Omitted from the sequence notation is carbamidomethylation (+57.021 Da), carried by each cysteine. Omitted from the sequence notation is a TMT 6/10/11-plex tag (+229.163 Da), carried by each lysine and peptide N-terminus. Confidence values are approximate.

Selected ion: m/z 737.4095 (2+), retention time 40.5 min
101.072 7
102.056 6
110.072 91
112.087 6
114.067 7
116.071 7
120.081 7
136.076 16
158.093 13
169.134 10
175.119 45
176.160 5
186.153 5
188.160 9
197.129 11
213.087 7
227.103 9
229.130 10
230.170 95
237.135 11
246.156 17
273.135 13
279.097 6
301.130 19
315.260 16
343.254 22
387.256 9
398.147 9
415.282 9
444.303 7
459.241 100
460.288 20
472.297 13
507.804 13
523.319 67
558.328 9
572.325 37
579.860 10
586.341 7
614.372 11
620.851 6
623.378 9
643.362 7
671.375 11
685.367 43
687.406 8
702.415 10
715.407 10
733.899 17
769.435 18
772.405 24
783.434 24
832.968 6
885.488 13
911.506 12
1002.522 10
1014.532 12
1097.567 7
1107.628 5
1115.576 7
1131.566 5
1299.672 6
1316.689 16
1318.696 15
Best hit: LENGEIETIAR
Conf.: secure, 99%
Modifications: only the fixed ones
Chemical formula: C60[13C]4H109N16[15N]O22
Error: +0.5 ppm
Protein: Adipocyte plasma membrane-associated protein (Apmap, Q9D7N9)
Location: 123-133
Precursor neutral mass: 1472.804 Da
Order not fixed by the main ion series: none
Assigned peaks: 102.06 is imm. E, 112.09 is imm. R-NH3, 158.09 is y_1-NH3, 175.12 is y_1, 229.13 is y_2-NH3, 230.17 is intact tag, 246.16 is y_2, 315.26 is a_1, 343.25 is b_1, 444.30 is a_2, 460.29 is y_4, 472.30 is b_2, 586.34 is b_3, 643.36 is b_4, 702.42 is y_6, 772.41 is b_5, 885.49 is b_6, 1002.52 is y_9, 1014.53 is b_7, 1097.57 is b_8-H2O, 1115.58 is b_8, 1131.57 is y_10

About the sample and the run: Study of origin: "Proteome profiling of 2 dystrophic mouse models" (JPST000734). Sample origin: Mus musculus. The sample: strain: C57BL/6 background; material: tibialis anterior muscle; health: mixed: healthy and Duchenne muscular dystrophy models; multiplexed genotypes: wild type, mdx, mdx52 (3 mice each); fraction: IEF fraction 29. Cleaved with trypsin. For these measurements the instrument was Q Exactive and fragmentation was done by HCD.